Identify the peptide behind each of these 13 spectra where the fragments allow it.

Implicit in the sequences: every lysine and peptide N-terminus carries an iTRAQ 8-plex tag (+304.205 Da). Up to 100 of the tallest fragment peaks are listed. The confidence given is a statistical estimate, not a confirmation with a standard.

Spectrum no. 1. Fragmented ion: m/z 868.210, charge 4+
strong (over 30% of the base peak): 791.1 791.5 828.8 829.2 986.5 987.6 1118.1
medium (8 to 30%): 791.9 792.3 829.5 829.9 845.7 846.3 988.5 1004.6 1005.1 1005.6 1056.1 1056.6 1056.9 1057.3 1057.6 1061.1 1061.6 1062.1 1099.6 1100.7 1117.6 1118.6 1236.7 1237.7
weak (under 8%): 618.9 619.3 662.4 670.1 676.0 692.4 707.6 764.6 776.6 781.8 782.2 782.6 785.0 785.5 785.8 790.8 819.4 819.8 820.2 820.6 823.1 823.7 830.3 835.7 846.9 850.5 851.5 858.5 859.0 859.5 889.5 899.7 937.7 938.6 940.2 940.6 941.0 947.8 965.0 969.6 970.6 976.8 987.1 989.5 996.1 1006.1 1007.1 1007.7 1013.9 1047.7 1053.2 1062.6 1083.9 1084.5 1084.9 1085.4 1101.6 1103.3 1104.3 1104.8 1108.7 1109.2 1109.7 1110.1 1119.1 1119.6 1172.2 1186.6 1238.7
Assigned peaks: b14^3 at 791.5, b15^3 at 829.2, y8 at 986.5, b11^2 at 1004.6, b12^2 at 1061.1, b13^2 at 1117.6, y10 or y20^2 at 1236.7
Top hit: FNKEQQNAFYEILHLPNLTEEQR (0.99)
Intensity explained: 26%; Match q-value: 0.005; Organism: Staphylococcus aureus; Measured neutral mass: 3468.811 Da; Order taken from the database: F1-E11, P16-R23

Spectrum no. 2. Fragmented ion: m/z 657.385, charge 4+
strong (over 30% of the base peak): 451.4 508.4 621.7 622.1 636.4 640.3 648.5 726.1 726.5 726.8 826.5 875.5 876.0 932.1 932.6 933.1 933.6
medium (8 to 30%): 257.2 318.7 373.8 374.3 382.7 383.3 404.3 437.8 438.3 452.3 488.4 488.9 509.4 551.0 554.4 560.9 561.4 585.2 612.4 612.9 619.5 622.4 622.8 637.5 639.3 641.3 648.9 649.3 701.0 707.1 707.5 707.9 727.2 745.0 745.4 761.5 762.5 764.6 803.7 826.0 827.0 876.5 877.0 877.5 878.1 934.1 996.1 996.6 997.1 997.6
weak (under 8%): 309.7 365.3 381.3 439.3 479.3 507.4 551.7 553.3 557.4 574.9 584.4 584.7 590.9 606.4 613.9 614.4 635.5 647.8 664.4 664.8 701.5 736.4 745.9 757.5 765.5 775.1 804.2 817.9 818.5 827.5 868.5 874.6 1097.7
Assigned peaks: b1 at 404.3, y1 at 451.4, y1 iso1 at 452.3, y2 at 508.4, y2 iso1 at 509.4, y7^2 at 557.4, y3-NH3 at 619.5, y3 at 636.4, y3 iso1 at 637.5, b3 at 648.5, b9^2 at 701.0, y10^2 at 745.0, b10^2 at 757.5, b4 at 761.5, b4 iso1 at 762.5, y4 at 764.6, y4 iso1 at 765.5, b11^2 at 826.0, b5 at 874.6, b12^2 at 875.5, b13^2 at 932.1, b14^2 at 996.1
Top hit: VPFILTYDFIHVIQQGK (0.99)
Intensity explained: 30%; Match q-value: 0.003; Organism: Mus musculus; Measured neutral mass: 2625.511 Da; Order taken from the database: P2-F3, T6-Y7, D8-F9

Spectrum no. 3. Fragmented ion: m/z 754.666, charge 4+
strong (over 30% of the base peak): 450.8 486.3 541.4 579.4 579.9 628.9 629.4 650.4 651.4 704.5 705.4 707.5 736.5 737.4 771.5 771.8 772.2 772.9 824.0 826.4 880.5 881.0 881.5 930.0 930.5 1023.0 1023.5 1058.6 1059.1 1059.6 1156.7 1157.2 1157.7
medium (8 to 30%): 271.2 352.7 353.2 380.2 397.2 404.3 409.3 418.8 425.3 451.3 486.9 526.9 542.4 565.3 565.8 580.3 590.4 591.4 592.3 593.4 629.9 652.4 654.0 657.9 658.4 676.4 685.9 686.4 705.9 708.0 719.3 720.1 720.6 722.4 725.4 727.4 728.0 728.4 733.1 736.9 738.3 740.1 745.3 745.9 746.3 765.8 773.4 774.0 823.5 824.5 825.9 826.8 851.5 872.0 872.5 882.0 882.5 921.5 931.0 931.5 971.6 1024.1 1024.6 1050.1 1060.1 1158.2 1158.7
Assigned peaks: b2^2 or y2-NH3 at 271.2, b3^2 at 352.7, b1 at 404.3, b5^2 at 450.8, b6^2 at 486.3, b2 at 541.4, b2 iso1 at 542.4, b7^2 at 579.4, b8^2 at 628.9, b9^2 at 685.9, b3 at 704.5, b3 iso1 at 705.4, b10^2 at 736.5, y17^3 at 771.8, y11^2 at 823.5, b12^2 at 851.5, y12^2 at 880.5, y13^2 at 930.0, b6 at 971.6, y14^2 at 1023.5, y15^2 at 1058.6, y17^2 at 1156.7, b7 at 1157.7
Top hit: VHYPVAWVNTMVFDFKGQLR (0.98)
Intensity explained: 35%; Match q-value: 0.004; Organism: Mus musculus; Measured neutral mass: 3014.635 Da; Order taken from the database: P4-V5, M11-V12, F13-R20

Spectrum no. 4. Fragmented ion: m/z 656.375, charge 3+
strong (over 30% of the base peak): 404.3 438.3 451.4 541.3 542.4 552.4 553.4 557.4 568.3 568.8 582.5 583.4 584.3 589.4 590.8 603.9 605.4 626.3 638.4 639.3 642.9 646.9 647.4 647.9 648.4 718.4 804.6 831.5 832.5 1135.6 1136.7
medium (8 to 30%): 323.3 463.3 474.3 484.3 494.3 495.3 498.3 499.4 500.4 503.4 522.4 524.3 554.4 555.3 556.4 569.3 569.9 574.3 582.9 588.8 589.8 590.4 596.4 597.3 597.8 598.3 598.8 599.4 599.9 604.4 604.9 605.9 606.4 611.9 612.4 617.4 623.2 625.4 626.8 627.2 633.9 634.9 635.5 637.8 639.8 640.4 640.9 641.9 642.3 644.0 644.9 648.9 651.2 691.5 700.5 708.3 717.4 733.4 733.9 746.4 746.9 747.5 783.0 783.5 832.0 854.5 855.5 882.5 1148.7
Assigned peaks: none
Top hit: no peptide assigned
Measured neutral mass: 1966.103 Da

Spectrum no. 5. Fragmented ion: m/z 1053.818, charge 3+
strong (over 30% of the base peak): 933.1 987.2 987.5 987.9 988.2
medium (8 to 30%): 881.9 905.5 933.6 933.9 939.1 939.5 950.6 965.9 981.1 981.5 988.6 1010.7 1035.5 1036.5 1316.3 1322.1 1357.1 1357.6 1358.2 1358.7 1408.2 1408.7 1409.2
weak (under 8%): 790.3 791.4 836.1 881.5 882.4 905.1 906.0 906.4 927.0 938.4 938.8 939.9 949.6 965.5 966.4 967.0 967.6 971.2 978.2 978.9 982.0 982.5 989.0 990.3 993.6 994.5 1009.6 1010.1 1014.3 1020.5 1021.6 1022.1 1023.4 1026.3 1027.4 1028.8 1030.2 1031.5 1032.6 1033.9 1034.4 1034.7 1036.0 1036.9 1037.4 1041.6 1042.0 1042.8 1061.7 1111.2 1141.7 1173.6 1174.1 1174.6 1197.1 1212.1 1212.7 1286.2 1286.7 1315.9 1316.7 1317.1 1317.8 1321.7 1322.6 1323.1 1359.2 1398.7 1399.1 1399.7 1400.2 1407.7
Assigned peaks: none
Top hit: none found
Measured neutral mass: 3158.432 Da

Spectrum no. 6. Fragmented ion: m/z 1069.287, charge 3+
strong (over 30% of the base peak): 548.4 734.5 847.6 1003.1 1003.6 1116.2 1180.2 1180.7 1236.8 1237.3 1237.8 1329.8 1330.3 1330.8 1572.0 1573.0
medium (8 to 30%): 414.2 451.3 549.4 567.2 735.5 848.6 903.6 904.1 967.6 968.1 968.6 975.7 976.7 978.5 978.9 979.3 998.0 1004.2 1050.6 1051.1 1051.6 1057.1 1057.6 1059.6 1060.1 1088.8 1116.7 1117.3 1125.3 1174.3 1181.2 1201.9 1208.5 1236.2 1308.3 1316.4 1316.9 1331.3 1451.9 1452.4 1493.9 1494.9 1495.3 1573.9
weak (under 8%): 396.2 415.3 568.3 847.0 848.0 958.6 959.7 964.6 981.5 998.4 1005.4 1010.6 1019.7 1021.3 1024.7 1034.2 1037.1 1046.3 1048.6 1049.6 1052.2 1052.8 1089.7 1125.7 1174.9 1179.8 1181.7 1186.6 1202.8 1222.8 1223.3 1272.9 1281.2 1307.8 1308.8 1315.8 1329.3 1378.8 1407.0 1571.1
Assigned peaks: y1 at 451.3, y2 at 548.4, y2 iso1 at 549.4, y3 at 734.5, y3 iso1 at 735.5, b9^2 at 847.0, y4 at 847.6, b10^2 at 903.6, b11^2 at 967.6, y5 at 975.7, y5 iso1 at 976.7, b12^2 at 1003.1, b13^2 at 1059.6, y6 at 1088.8, y6 iso1 at 1089.7, b14^2 at 1116.2, b15^2 at 1180.2, y7 at 1201.9, y7 iso1 at 1202.8, b16^2 at 1236.8, y8 at 1272.9, b17^2 at 1329.8, b7 at 1493.9
Top hit: WNKLEDVAQLQALLQIWPK (0.98)
Intensity explained: 33%; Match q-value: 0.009; Organism: Mus musculus; Measured neutral mass: 3204.839 Da; Order taken from the database: W1-V7, A8-Q9

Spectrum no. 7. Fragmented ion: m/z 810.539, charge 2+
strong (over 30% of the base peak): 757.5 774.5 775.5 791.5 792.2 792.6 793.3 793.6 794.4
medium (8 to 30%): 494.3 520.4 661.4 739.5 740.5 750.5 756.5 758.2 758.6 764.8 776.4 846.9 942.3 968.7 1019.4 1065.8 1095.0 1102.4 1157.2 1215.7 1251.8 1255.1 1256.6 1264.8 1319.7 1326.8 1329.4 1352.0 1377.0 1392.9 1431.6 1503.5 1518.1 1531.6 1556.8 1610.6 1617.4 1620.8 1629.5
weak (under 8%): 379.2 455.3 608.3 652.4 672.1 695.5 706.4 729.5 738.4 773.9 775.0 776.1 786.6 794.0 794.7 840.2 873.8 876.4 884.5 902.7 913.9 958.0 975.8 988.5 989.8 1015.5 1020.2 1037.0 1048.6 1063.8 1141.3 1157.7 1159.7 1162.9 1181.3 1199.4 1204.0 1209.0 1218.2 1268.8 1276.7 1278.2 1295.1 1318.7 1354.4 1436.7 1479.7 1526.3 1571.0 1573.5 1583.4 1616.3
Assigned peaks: none
Top hit: no confident match
Measured neutral mass: 1619.063 Da

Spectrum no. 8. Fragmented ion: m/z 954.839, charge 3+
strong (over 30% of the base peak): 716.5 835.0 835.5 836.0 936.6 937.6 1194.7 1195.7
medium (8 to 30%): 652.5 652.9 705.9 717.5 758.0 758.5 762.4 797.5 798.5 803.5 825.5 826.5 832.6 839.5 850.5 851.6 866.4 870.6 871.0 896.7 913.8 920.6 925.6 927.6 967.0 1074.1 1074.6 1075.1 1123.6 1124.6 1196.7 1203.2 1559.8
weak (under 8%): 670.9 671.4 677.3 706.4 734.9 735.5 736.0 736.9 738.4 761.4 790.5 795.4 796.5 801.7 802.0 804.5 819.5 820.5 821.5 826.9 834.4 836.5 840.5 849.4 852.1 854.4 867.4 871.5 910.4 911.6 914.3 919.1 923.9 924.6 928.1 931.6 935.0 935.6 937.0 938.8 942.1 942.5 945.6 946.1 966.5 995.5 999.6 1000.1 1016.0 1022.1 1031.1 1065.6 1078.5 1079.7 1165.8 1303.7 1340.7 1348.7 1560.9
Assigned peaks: y9^2 at 652.5, y4 at 716.5, y4 iso1 at 717.5, y11^2 at 758.0, y5 at 803.5, b5 at 832.6, y13^2 at 835.0, y14^2 at 870.6, y15-H2O^2 at 925.6, y6 at 931.6, b15^2 at 967.0, b6 at 995.5, b17^2 at 1074.1, b7 at 1123.6, b7 iso1 at 1124.6, b8 at 1194.7, b8 iso1 at 1195.7, y9 at 1303.7, b10 at 1348.7, b12 at 1559.8, b12 iso1 at 1560.9
Top hit: TQQGLYQAPGPNPQFQSPPAK (0.95)
Intensity explained: 41%; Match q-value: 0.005; Organism: Mus musculus; Measured neutral mass: 2861.495 Da; Order taken from the database: T1-L5, P9-G10, P11-N12, P13-F15, P18-K21

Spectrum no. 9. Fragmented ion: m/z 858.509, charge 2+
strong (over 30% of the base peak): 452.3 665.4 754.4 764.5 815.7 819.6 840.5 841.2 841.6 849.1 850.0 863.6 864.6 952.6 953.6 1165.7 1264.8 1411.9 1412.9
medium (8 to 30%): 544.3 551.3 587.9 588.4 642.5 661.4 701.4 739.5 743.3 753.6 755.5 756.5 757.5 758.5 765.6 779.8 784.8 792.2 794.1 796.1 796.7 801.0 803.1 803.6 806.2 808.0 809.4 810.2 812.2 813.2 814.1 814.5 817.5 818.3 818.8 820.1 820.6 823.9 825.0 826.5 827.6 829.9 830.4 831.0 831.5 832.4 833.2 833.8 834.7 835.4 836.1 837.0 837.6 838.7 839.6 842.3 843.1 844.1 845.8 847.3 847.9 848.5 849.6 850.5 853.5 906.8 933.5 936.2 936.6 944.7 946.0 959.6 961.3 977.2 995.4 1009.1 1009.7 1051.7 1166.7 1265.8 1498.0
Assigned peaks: b1 at 452.3, b2 at 551.3, b3 at 665.4, y4-NH3 at 739.5, b4 at 764.5, b4 iso1 at 765.6, y5 at 853.5, b5 at 863.6, b5 iso1 at 864.6, y6 at 952.6, y6 iso1 at 953.6, y7 at 1051.7, y8 at 1165.7, y8 iso1 at 1166.7, y9 at 1264.8
Top hit: FVNVVPTFGK (0.85)
Intensity explained: 22%; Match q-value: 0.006; Organism: Mus musculus; Measured neutral mass: 1715.003 Da; Order taken from the database: P6-K10

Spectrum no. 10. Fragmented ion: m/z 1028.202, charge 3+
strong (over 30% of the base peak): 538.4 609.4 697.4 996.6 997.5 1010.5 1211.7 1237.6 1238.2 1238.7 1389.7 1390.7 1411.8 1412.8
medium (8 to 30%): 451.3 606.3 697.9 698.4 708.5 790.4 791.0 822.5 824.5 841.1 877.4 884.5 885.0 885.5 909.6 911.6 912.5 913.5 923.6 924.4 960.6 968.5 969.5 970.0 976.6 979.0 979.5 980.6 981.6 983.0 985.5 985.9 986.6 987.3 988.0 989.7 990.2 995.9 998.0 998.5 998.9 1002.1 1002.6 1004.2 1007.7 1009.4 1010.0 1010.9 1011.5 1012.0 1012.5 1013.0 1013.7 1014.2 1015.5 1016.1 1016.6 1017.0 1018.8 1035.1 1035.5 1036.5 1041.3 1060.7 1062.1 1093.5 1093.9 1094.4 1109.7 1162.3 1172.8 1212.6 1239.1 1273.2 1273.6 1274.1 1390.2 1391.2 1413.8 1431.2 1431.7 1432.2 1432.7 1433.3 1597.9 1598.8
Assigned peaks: y1 at 451.3, y2 at 538.4, y3 at 609.4, y4 at 708.5, y5 at 822.5, b5 at 824.5, y6 at 909.6, b6 at 911.6, y7 at 996.6, y7 iso1 at 997.5, y8 at 1109.7, b9 at 1211.7, b9 iso1 at 1212.6, b22^2 at 1237.6, b11 at 1411.8, b11 iso1 at 1412.8, b13 at 1597.9, b13 iso1 at 1598.8
Top hit: M[Oxidation]SGDLSSNVTVSVTSSTISSNVASK (0.99)
Intensity explained: 27%; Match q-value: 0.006; Organism: Homo sapiens; Measured neutral mass: 3081.584 Da; Order taken from the database: M1-L5, S7-V9, T10-V11, S12-V13, T14-T17

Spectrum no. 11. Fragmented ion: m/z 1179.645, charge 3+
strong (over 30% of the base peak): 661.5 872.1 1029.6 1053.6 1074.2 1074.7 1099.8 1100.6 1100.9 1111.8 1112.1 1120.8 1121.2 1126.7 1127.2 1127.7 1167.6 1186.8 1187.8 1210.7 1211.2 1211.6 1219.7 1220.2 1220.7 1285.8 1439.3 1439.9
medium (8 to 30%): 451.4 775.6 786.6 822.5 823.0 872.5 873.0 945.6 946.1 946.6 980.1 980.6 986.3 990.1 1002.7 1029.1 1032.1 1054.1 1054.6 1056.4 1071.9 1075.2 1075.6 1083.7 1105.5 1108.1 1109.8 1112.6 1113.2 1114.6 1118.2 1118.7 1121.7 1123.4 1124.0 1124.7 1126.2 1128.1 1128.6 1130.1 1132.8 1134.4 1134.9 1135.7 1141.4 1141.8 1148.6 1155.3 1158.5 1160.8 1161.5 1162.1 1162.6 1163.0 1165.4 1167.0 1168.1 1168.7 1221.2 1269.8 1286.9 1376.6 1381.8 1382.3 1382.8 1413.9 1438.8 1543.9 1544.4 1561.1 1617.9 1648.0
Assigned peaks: y1 at 451.4, y3 at 661.5, y4 at 775.6, b5 at 786.6, b12^2 at 822.5, b13^2 at 872.1, b14^2 at 945.6, y6 at 1002.7, y7 at 1099.8, y7 iso1 at 1100.6, b17^2 at 1126.7, y8 at 1186.8, y8 iso1 at 1187.8, b19^2 at 1219.7, y9 at 1285.8, y9 iso1 at 1286.9, y21^2 at 1376.6, b22^2 at 1381.8, y10 at 1413.9, b23^2 at 1438.8, b25^2 or y11-NH3 at 1543.9, y11 at 1561.1, y12 at 1648.0
Top hit: LVVAVHFENSQDVFSFQVSPNLNPIK (0.99)
Intensity explained: 28%; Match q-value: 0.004; Organism: Mus musculus; Measured neutral mass: 3535.913 Da; Order taken from the database: L1-V5, H6-D12, N21-L22, P24-I25

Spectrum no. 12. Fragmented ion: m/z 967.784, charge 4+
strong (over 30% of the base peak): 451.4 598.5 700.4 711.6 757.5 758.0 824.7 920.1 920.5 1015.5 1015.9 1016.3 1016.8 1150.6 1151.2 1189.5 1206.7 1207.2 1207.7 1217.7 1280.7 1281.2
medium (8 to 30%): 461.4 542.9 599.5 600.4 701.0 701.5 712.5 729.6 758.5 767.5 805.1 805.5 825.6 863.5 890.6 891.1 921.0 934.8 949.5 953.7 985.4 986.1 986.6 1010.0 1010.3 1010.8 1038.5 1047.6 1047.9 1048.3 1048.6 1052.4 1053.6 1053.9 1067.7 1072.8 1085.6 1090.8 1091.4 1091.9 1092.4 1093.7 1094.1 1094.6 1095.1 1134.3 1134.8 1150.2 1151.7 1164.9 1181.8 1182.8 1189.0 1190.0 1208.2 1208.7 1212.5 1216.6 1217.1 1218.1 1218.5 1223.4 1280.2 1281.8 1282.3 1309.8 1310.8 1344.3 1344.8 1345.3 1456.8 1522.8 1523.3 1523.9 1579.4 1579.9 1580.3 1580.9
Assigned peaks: y1 at 451.4, b1 at 461.4, b6^2 at 542.9, y2 at 598.5, y2 iso1 at 599.5, b8^2 at 700.4, y3 at 711.6, y3 iso1 at 712.5, b9^2 at 757.5, y4 at 824.7, y4 iso1 at 825.6, b11^2 at 863.5, b12^2 at 920.1, y5 at 953.7, y14^2 at 1015.9, y6 at 1067.7, b15^2 at 1093.7, b16^2 at 1150.2, y7 at 1181.8, y7 iso1 at 1182.8, b17^2 at 1206.7, b18^2 at 1280.7, y8 at 1309.8, y8 iso1 at 1310.8, b19^2 at 1344.3, y9 at 1456.8, b22^2 at 1522.8, b23^2 at 1579.4
Top hit: RPLWLNWENPDIMSELLFQNNEIIFK (0.90)
Intensity explained: 36%; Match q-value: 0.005; Organism: Mus musculus; Measured neutral mass: 3867.107 Da; Order taken from the database: P2-N6, W7-E8, P10-D11, M13-E15

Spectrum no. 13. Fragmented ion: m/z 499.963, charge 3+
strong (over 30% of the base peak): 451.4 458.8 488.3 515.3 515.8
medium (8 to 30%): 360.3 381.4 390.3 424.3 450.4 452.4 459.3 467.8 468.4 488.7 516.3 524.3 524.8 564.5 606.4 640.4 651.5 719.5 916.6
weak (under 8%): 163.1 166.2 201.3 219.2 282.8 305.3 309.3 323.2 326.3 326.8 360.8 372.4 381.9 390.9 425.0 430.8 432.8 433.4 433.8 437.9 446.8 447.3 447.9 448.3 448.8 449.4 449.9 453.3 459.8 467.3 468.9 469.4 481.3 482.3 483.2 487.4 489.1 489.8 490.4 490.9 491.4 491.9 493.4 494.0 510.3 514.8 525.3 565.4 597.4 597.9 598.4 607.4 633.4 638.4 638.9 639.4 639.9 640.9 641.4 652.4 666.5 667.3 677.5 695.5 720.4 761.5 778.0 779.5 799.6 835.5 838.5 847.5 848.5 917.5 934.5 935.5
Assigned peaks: b3^2 at 360.3, y4-H2O^2 at 381.4, y4^2 at 390.3, b4^2 at 424.3, y1 at 451.4, y1 iso1 at 452.4, b5-H2O^2 at 458.8, b5^2 at 467.8, b6-H2O^2 at 515.3, b6^2 at 524.3, y2 at 564.5, y2 iso1 at 565.4, y3-H2O at 633.4, y3 at 651.5, y3 iso1 at 652.4, b3 at 719.5, b3 iso1 at 720.4, y4 at 779.5, b4 at 847.5, b4 iso1 at 848.5, b5-H2O at 916.6, b5 at 934.5, b5 iso1 at 935.5
Top hit: REEQSLK (0.60)
Measured neutral mass: 1496.867 Da

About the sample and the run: Organism(s): Mus musculus. Recorded for this sample: strain: Ht22; material: cells; extract: PI3K p85 immunoprecipitate; mixed channels: astrocyte conditioned media x3, cell-free media x3, blocking-peptide negative control. The proteins were cleaved with trypsin. MS instrument: Orbitrap Fusion | fragmentation: CID. Fragment m/z values are accurate only to about 0.5.